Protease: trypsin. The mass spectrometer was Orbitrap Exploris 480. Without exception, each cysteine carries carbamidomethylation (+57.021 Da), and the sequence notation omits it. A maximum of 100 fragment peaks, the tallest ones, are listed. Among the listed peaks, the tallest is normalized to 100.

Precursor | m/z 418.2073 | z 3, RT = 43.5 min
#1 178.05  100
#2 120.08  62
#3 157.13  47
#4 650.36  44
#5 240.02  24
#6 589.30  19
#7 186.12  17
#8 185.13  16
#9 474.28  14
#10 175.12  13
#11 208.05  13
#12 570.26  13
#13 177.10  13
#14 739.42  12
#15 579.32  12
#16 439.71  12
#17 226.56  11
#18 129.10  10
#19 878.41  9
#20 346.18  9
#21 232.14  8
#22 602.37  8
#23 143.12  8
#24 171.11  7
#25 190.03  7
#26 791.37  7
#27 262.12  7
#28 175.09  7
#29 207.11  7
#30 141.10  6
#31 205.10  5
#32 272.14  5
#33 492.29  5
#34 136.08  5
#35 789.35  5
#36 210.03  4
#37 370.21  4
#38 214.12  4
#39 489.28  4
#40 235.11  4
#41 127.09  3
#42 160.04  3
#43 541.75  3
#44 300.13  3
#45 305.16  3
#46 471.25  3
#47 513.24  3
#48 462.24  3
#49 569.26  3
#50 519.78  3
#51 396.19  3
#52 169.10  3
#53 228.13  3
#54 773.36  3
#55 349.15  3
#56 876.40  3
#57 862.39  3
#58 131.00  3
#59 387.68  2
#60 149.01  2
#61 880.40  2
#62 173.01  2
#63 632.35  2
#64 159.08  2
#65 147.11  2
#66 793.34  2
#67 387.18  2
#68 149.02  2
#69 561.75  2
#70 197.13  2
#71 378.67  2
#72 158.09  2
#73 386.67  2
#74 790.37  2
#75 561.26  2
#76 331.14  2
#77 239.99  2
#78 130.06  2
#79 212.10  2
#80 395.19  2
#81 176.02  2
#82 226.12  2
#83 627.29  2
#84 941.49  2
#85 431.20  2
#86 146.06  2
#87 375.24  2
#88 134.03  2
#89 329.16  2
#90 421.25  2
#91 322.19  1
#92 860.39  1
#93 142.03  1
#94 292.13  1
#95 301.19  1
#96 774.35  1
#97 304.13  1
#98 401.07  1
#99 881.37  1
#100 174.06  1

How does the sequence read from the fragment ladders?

Given a precursor m/z of 418.2073 and a charge of 3+, the neutral mass equals 1251.600 Da.

y ions: C-terminus first, starting mass water plus a proton (19.018):
y1 175.12: +156.10 = R
y2 232.14: +57.02 = G
y3 346.18: +114.04 = N
y4 474.28: +128.10 = K
y5 589.30: +115.02 = D
y? 791.37: +202.07 = perhaps A + M, or D + S (order unknown)
y? 878.41: +87.04 = S
Subtracting the last y ion from MH+: 374.20 = a stretch of undetermined residues

From a start of one proton (1.007), the b ions read from the N-terminal end:
b2 171.11: +170.10 = perhaps A + V, or G + L/I (order unknown)
b3 228.13: +57.02 = G

b 228.13 plus y 878.41 differs from the neutral mass plus two protons by 147.07 = F

These steps get as far as [170.10]GFS[202.07]DKNGR, leaving the gaps open.

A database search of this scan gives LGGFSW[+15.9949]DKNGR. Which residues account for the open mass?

LG accounts for the 170.10 gap (calc. 170.106).
W[+15.9949] accounts for the 202.07 gap (calc. 202.074).
The whole peptide comes to 1251.600 Da, against 1251.600 measured.

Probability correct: 0.90
Annotated peaks:
y1 175.12
y2 232.14
y3 346.18
y4 474.28
y5 589.30
y6 791.37
y6 2+ 396.19
y7 878.41
y7 2+ 439.71
y8 2+ 513.24
y9 2+ 541.75
y10 2+ 570.26
b2 171.11
b3 228.13
y1-NH3 158.09
y3-NH3 329.16
y6-NH3 774.35
y6-NH3 2+ 387.68
y7-H2O 860.39
y7-NH3 2+ 431.20
y10-H2O 2+ 561.26
y10-NH3 2+ 561.75
a2 143.12
int(GGF) 262.12
int(GGFS) 349.15
immonium F 120.08